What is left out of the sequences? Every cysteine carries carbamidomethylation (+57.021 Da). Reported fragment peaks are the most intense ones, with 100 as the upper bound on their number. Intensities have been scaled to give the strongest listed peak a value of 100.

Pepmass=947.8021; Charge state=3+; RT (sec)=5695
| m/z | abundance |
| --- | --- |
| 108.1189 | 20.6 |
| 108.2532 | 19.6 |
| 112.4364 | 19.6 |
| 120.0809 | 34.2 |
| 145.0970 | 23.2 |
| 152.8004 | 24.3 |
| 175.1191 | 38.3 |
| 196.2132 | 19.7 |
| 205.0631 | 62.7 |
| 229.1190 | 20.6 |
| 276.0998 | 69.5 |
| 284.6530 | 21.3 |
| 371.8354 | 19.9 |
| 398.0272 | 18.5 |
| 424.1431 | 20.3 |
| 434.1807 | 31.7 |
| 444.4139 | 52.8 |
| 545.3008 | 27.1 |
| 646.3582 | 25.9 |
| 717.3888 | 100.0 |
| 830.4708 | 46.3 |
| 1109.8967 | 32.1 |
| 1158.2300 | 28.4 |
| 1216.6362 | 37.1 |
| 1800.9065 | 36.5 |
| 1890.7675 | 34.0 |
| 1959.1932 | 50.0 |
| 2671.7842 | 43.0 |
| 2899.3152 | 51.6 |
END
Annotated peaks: 175.12 [y1], 545.30 [y4], 646.36 [y5], 717.39 [y6], 830.47 [y7], 205.06 [b2], 276.10 [b3], 1216.64 [y11-NH3], 229.12 [internal-LD], 120.08 [F immonium]
Ranking:
  GM[+15.9949]AWLDTGTFNGLLDAANFIATIQER: good, 90%
Mass error: +1.5 ppm
Matched intensity: 45%
Observed mass: 2840.384 Da
Residues whose order the peaks leave open: G1-M2, W4-F19, I23-E25

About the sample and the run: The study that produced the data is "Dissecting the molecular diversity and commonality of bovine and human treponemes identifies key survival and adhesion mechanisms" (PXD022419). Conditions of this sample: material: cell pellet. The digesting enzyme was trypsin. Analysis was carried out on Q Exactive.